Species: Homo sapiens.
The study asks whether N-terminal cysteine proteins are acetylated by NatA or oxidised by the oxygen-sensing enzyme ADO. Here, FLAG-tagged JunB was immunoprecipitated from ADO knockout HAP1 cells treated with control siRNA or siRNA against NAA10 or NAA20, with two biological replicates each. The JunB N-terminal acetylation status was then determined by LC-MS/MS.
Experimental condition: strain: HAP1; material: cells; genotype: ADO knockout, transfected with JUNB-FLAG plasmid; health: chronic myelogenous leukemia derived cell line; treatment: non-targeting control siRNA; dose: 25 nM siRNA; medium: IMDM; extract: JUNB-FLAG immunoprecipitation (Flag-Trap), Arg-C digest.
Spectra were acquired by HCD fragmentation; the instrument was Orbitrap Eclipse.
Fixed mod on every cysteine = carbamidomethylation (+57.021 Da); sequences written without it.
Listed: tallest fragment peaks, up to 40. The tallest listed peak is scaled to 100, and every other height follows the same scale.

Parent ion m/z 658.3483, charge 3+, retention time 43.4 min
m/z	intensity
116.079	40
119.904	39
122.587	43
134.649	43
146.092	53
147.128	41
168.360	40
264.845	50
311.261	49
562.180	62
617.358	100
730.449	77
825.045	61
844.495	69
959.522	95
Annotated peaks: y5 = 617.358, y6 = 730.449, y7 = 844.495, y8 = 959.522
Candidate sequences:
- QQGKSLSSPTDNLELSLR (60%)
- another sequence or form (40%)